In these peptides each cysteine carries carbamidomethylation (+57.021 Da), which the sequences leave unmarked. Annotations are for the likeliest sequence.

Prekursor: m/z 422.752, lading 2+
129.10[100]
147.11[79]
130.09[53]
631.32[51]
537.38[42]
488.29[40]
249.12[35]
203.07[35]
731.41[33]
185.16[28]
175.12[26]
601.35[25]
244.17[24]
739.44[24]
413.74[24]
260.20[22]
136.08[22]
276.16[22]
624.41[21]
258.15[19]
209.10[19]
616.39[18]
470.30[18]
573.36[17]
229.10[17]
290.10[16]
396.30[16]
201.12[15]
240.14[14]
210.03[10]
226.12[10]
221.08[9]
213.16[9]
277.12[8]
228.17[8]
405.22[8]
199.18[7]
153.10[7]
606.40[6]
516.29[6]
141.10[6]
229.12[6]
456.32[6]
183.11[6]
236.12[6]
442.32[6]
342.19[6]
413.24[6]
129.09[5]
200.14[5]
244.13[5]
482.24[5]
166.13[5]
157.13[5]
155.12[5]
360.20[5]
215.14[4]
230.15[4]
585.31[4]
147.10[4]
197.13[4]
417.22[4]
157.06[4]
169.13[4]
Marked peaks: [(129.10, "y1-H2O"), (130.09, "y1-NH3"), (147.11, "y1"), (201.12, "a2"), (229.12, "b2"), (260.20, "y2"), (342.19, "int PML"), (413.74, "parent-H2O++"), (488.29, "y4"), (585.31, "b5"), (616.39, "y5"), (731.41, "y6")]
Candidate sequences:
1. IDKPMLK	fairly high
PTMs: none
Chemical formula: C38H69N9O10S
Theoretical neutral mass: 843.4888 Da
Bond coverage: 5 of 6
Observed mass: 843.489 Da

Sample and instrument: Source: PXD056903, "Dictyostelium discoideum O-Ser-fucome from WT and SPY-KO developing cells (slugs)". Species sampled: Dictyostelium discoideum. Cleavage enzyme: trypsin. Instrument = Q Exactive Plus; fragmentation = HCD.